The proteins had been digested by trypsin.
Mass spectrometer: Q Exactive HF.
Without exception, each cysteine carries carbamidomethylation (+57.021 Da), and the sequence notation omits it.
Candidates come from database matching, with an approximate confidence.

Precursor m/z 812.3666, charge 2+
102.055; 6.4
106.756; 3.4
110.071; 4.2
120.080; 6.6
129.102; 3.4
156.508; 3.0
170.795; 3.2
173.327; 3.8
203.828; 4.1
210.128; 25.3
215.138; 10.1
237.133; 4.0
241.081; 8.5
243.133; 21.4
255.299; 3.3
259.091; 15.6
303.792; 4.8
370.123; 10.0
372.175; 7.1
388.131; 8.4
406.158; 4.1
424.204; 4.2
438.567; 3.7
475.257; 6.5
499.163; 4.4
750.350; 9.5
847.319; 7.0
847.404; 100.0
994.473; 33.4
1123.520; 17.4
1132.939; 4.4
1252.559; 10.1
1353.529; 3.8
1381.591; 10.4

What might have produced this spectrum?
IEEEEFPGSMTAQR (prob. 99%)

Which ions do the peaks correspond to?
m/z 102.055: imm E
m/z 120.080: imm F
m/z 215.138: a2
m/z 241.081: internal-EE-H2O
m/z 243.133: b2
m/z 259.091: internal-EE
m/z 370.123: internal-EEE-H2O
m/z 372.175: b3
m/z 388.131: internal-EEE
m/z 406.158: internal-EEF
m/z 424.204: y8^2
m/z 475.257: y4
m/z 750.350: y7
m/z 847.404: y8
m/z 994.473: y9
m/z 1123.520: y10
m/z 1252.559: y11
m/z 1381.591: y12

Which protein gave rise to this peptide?
Uncharacterized protein LOC116287130 isoform X1 (LOC116287130, A0A6P8HAV6, Actinia tenebrosa), residues 722 to 735.

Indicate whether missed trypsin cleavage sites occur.
The peptide contains none.

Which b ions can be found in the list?
b2 and b3.